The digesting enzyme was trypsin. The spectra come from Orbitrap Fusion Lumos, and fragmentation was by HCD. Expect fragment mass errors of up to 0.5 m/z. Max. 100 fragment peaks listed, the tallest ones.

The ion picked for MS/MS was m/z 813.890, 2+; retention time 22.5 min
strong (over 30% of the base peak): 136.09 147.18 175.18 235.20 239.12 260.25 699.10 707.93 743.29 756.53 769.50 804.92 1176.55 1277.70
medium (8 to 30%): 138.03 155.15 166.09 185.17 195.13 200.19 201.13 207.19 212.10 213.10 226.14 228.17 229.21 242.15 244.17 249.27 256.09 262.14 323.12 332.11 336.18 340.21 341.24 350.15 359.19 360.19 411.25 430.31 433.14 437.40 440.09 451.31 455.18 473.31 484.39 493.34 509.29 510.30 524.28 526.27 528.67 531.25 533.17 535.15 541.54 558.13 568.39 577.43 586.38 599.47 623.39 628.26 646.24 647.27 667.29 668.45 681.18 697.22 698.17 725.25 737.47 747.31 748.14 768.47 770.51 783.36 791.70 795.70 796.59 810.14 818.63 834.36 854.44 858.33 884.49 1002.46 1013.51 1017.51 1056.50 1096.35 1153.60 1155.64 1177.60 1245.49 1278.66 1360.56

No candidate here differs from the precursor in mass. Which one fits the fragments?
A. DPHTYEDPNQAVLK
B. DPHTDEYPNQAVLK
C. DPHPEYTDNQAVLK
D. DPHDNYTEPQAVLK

Best fit: A
The b and y ion matches total 19 for A, 17 for B, 13 for C and 12 for D.

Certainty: almost certain, 99%
Explained peaks: y1 147.18 | y2 260.25 | y3 359.19 | y4 430.31 | y7 769.50 | y8 884.49 | y9 1013.51 | y10 1176.55 | y11 1277.70 | y12²⁺ 707.93 | y13²⁺ 756.53 | b2 213.10 | b3 350.15 | b4 451.31 | b6 743.29 | b7 858.33 | b2-H2O 195.13 | b3-H2O 332.11 | b4-H2O 433.14 | b6-H2O 725.25 | a2 185.17 | a5 586.38 | parent-H2O²⁺ 804.92 | immonium Y 136.09 | y7 isotope 770.51 | y10 isotope 1177.60 | y11 isotope 1278.66